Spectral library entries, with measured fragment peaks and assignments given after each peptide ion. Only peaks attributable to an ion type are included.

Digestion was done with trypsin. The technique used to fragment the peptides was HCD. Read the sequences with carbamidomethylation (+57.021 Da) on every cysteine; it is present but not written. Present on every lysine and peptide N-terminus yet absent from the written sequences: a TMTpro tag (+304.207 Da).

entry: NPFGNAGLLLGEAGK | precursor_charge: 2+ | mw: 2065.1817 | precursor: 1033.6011
Product m/z rel_int     ion
-----------------------------------
120.081     50          imm. F
305.214     262         intact tag
391.263     146         a1
416.193     76          int PFGN
419.258     999         b1
451.320     329         y1
487.230     50          int PFGNA
508.342     307         y2
516.312     78          b2
579.380     310         y3
635.383     123         a3
663.377     145         b3
708.422     115         y4
720.400     80          b4
765.444     389         y5
834.442     210         b5
878.529     272         y6
905.479     127         b6
962.502     162         b7
991.608     188         y7
1025.086    98          p-NH3++
1075.589    240         b8
1104.694    54          y8
1161.718    143         y9
1188.669    183         b9
1232.748    103         y10
1301.745    126         b10
1358.763    45          b11
1403.812    103         y12
1629.918    44          y14-H2O
1647.937    167         y14
Probability: 99%

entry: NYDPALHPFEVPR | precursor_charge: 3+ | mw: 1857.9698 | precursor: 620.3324
Product m/z rel_int     ion
-----------------------------------
110.072     999         imm. H
120.081     19          imm. F
136.076     88          imm. Y
141.102     36          int PA-CO
169.097     86          int PA
175.119     75          y1
217.134     75          int PF-CO
223.155     45          int LH-CO
235.119     51          int HP
245.129     79          int PF
251.150     48          int LH
255.145     152         y2-NH3
272.172     126         y2
282.181     28          int PAL
305.215     31          intact tag
354.214     20          y3-NH3
371.240     137         y3
372.706     51          y6++
374.171     189         int PFE
419.260     117         b1
432.230     68          y7-H2O++
441.237     29          y7++
473.240     77          int PFEV
500.283     82          y4
554.325     30          a2
581.823     27          y10++
582.322     129         b2
647.352     135         y5
697.348     741         b3
727.378     26          y6-NH3
744.404     933         y6
794.402     41          b4
837.443     78          a5
865.438     295         b5
881.464     137         y7
950.527     49          a6
978.522     119         b6
994.548     37          y8
1065.585    18          y9
1162.638    70          y10
Probability: 99%